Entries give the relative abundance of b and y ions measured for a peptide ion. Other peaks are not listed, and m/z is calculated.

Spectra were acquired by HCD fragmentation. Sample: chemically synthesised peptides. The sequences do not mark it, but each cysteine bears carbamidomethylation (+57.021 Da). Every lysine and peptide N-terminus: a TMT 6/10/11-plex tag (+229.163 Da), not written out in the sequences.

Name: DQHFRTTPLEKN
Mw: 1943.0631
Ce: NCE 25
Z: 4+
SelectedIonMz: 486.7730
msms:
  - [133.061, 25, "y1"]
  - [245.663, 2, "y2(2+)"]
  - [305.661, 2, "b3(2+)"]
  - [310.184, 2, "y3(2+)"]
  - [345.197, 12, "b1"]
  - [372.531, 12, "b7(3+)"]
  - [404.882, 8, "b8(3+)"]
  - [415.253, 2, "y5(2+)"]
  - [442.577, 13, "b9(3+)"]
  - [485.591, 32, "b10(3+)"]
  - [490.319, 51, "y2"]
  - [533.965, 2, "y11(3+)"]
  - [558.293, 30, "b7(2+)"]
  - [604.677, 100, "b11(3+)"]
  - [606.820, 1, "b8(2+)"]
  - [619.361, 28, "y3"]
  - [663.362, 53, "b9(2+)"]
  - [667.885, 2, "y9(2+)"]
  - [727.883, 7, "b10(2+)"]
  - [732.445, 2, "y4"]

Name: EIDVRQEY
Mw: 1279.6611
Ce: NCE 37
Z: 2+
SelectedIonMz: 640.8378
msms:
  - [182.081, 9, "y1"]
  - [359.213, 21, "b1"]
  - [421.750, 8, "b5(2+)"]
  - [439.182, 1, "y3"]
  - [472.297, 11, "b2"]
  - [485.780, 2, "b6(2+)"]
  - [587.324, 100, "b3"]
  - [595.283, 4, "y4"]
  - [686.392, 16, "b4"]
  - [694.352, 91, "y5"]
  - [809.379, 4, "y6"]
  - [842.493, 3, "b5"]
  - [922.463, 8, "y7"]

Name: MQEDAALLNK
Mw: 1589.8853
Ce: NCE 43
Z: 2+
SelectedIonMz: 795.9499
msms:
  - [361.211, 71, "b1"]
  - [376.276, 49, "y1"]
  - [489.269, 38, "b2"]
  - [490.319, 43, "y2"]
  - [603.403, 32, "y3"]
  - [618.312, 17, "b3"]
  - [716.487, 15, "y4"]
  - [733.339, 100, "b4"]
  - [787.524, 8, "y5"]
  - [804.376, 53, "b5"]
  - [858.561, 13, "y6"]
  - [875.413, 62, "b6"]
  - [973.588, 3, "y7"]
  - [988.497, 21, "b7"]
  - [1101.581, 6, "b8"]
  - [1215.624, 2, "b9"]
  - [1230.689, 2, "y9"]